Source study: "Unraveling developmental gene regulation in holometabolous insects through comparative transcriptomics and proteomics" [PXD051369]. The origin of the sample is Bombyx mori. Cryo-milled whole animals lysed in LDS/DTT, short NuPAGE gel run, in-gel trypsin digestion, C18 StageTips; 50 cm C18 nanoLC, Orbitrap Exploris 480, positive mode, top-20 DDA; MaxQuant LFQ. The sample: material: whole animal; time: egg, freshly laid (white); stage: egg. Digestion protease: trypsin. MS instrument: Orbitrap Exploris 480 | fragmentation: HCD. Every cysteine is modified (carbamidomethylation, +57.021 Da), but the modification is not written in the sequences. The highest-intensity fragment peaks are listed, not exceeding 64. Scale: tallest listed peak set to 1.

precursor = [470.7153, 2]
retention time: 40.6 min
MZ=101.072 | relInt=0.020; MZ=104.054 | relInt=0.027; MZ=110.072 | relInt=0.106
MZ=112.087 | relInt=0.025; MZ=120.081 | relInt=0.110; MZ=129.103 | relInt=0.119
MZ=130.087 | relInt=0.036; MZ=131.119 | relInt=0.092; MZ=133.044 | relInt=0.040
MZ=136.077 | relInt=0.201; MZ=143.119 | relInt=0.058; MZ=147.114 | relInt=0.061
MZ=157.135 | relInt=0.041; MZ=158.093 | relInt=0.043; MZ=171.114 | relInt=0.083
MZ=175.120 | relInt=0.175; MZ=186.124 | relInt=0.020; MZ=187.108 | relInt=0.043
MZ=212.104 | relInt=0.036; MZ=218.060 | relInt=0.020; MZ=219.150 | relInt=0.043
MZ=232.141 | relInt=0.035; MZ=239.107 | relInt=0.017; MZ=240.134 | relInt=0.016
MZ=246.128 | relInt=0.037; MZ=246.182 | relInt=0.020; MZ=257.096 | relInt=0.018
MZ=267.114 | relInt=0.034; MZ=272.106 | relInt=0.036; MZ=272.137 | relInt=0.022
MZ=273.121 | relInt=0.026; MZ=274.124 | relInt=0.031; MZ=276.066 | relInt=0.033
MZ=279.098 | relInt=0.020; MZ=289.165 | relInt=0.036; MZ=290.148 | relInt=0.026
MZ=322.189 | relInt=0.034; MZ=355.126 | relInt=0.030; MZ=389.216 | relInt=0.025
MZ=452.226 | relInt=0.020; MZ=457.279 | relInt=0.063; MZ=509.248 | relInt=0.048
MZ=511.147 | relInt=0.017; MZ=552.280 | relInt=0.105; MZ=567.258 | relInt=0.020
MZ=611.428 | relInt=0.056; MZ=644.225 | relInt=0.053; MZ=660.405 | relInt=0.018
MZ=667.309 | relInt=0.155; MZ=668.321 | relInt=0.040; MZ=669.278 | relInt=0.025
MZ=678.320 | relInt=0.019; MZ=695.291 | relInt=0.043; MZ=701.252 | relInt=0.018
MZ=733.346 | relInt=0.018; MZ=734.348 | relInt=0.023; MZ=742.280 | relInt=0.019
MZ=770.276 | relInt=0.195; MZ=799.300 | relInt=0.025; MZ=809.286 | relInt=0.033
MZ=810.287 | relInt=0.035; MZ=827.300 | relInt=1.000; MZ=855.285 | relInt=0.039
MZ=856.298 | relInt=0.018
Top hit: LCDYVDR - very high, 98%
PTMs: only the fixed ones
Calculated mass: 939.4120 Da
Error: +4.3 ppm
Matched intensity: 23%
Precursor neutral mass: 939.416 Da
Residues the ladder does not order: L1-C2
What each peak is:
MZ=101.072 | relInt=0.020 | ion=?; MZ=104.054 | relInt=0.027 | ion=?; MZ=110.072 | relInt=0.106 | ion=?
MZ=112.087 | relInt=0.025 | ion=imm R-NH3; MZ=120.081 | relInt=0.110 | ion=?; MZ=129.103 | relInt=0.119 | ion=?
MZ=130.087 | relInt=0.036 | ion=?; MZ=131.119 | relInt=0.092 | ion=?; MZ=133.044 | relInt=0.040 | ion=imm C(cam)
MZ=136.077 | relInt=0.201 | ion=imm Y; MZ=143.119 | relInt=0.058 | ion=?; MZ=147.114 | relInt=0.061 | ion=?
MZ=157.135 | relInt=0.041 | ion=?; MZ=158.093 | relInt=0.043 | ion=y_1-NH3; MZ=171.114 | relInt=0.083 | ion=?
MZ=175.120 | relInt=0.175 | ion=y_1; MZ=186.124 | relInt=0.020 | ion=?; MZ=187.108 | relInt=0.043 | ion=?
MZ=212.104 | relInt=0.036 | ion=?; MZ=218.060 | relInt=0.020 | ion=?; MZ=219.150 | relInt=0.043 | ion=?
MZ=232.141 | relInt=0.035 | ion=?; MZ=239.107 | relInt=0.017 | ion=?; MZ=240.134 | relInt=0.016 | ion=?
MZ=246.128 | relInt=0.037 | ion=a_2; MZ=246.182 | relInt=0.020 | ion=?; MZ=257.096 | relInt=0.018 | ion=?
MZ=267.114 | relInt=0.034 | ion=?; MZ=272.106 | relInt=0.036 | ion=?; MZ=272.137 | relInt=0.022 | ion=y_2-H2O
MZ=273.121 | relInt=0.026 | ion=y_2-NH3; MZ=274.124 | relInt=0.031 | ion=b_2; MZ=276.066 | relInt=0.033 | ion=?
MZ=279.098 | relInt=0.020 | ion=?; MZ=289.165 | relInt=0.036 | ion=?; MZ=290.148 | relInt=0.026 | ion=y_2
MZ=322.189 | relInt=0.034 | ion=?; MZ=355.126 | relInt=0.030 | ion=?; MZ=389.216 | relInt=0.025 | ion=y_3
MZ=452.226 | relInt=0.020 | ion=?; MZ=457.279 | relInt=0.063 | ion=?; MZ=509.248 | relInt=0.048 | ion=?
MZ=511.147 | relInt=0.017 | ion=?; MZ=552.280 | relInt=0.105 | ion=y_4; MZ=567.258 | relInt=0.020 | ion=?
MZ=611.428 | relInt=0.056 | ion=?; MZ=644.225 | relInt=0.053 | ion=?; MZ=660.405 | relInt=0.018 | ion=?
MZ=667.309 | relInt=0.155 | ion=y_5; MZ=668.321 | relInt=0.040 | ion=?; MZ=669.278 | relInt=0.025 | ion=?
MZ=678.320 | relInt=0.019 | ion=?; MZ=695.291 | relInt=0.043 | ion=?; MZ=701.252 | relInt=0.018 | ion=?
MZ=733.346 | relInt=0.018 | ion=?; MZ=734.348 | relInt=0.023 | ion=?; MZ=742.280 | relInt=0.019 | ion=?
MZ=770.276 | relInt=0.195 | ion=?; MZ=799.300 | relInt=0.025 | ion=?; MZ=809.286 | relInt=0.033 | ion=?
MZ=810.287 | relInt=0.035 | ion=?; MZ=827.300 | relInt=1.000 | ion=?; MZ=855.285 | relInt=0.039 | ion=?
MZ=856.298 | relInt=0.018 | ion=?